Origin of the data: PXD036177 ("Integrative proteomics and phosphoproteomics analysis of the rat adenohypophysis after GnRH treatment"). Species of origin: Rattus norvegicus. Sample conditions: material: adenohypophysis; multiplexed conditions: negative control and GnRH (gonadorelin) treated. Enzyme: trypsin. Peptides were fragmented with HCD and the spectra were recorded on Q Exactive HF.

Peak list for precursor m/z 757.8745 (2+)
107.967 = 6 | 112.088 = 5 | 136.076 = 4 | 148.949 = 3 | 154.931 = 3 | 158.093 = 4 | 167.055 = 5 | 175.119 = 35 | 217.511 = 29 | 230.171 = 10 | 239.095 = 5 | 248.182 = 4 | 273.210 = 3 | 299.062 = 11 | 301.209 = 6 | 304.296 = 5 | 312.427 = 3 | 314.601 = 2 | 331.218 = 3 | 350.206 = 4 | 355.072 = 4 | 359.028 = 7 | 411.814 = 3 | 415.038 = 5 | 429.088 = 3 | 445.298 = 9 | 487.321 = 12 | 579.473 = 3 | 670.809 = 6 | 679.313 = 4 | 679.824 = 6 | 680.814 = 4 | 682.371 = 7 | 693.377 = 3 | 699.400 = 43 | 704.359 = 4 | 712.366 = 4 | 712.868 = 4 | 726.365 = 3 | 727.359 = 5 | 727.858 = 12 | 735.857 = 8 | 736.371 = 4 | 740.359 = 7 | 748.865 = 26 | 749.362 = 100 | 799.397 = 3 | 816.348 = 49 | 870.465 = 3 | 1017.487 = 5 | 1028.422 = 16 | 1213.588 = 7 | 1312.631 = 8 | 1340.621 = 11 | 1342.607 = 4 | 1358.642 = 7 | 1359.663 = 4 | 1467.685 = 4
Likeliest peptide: (tmt)-TRPDGNC(cam)FYR (90%)
Modified residues: a TMT 6/10/11-plex tag on the N-terminus and carbamidomethylation on C7 | Elemental formula: C62[13C]4H100N19[15N]O19S | Intensity explained: 60% | Backbone bonds with an ion: 5 of 9 | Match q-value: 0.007 | Protein: Ubiquitin thioesterase OTUB1 (Otub1, B2RYG6) | Position in protein: 85-94 | Organism: Rattus norvegicus | Order not fixed by the main ion series: P3-D4, G5-N6, C7-Y9
Fragment ions: 175.119 is y_1 | 816.348 is y_6 | 1028.422 is y_8 | 331.218 is b_1 | 487.321 is b_2 | 699.400 is b_4 | 870.465 is b_6 | 1340.621 is b_9 | 670.809 is b_9^2 | 158.093 is y_1-NH3 | 682.371 is b_4-NH3 | 1312.631 is a_9 | 748.865 is parent-H2O^2 | 749.362 is parent-NH3^2 | 112.088 is immonium R-NH3 | 136.076 is immonium Y | 230.171 is tag ion